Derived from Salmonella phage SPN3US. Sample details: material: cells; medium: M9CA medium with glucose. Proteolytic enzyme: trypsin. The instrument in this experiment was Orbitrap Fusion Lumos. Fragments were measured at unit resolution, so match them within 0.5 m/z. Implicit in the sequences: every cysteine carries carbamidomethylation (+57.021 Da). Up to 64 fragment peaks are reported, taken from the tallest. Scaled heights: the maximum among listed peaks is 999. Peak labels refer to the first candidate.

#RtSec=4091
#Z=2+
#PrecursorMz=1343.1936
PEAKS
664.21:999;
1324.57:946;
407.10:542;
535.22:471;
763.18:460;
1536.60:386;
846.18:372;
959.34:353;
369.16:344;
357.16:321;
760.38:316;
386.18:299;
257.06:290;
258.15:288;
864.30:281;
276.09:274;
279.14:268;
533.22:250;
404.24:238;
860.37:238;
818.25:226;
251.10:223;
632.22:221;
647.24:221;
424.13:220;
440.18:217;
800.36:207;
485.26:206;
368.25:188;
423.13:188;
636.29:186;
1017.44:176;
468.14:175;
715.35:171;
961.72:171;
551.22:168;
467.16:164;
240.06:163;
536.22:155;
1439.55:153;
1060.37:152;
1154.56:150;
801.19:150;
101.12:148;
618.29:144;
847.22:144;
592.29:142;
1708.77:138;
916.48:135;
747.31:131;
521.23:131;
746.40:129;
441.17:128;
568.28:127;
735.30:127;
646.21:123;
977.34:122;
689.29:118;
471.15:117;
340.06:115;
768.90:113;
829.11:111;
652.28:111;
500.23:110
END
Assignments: 251.10 a2, 279.14 b2, 407.10 b3, 521.23 y4, 535.22 b4, 536.22 b4+i, 592.29 y5, 636.29 a5, 646.21 b5-H2O or y6-NH3, 647.24 b5-NH3, 664.21 b5, 735.30 a6, 746.40 b6-NH3, 760.38 y7, 763.18 b6, 768.90 y14²⁺, 846.18 b7-H2O or y16-H2O²⁺, 864.30 b7, 916.48 y8, 959.34 b8-H2O, 977.34 b8, 1017.44 y9, 1060.37 b9-H2O, 1154.56 y10, 1324.57 y12, 1439.55 y13, 1536.60 y14, 1708.77 y16
Putative peptide: MFQQEVTITAPN(+0.98)GLHTRPAAQFVK
Probability: 0.98
Mods: deamidation on N12 | Molecular formula: C120H189N33O35S | Theoretical neutral mass: 2684.3745 Da | Explained intensity: 54% | Backbone bonds with an ion: 16 of 23 | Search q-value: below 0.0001 | Observed mass: 2684.373 Da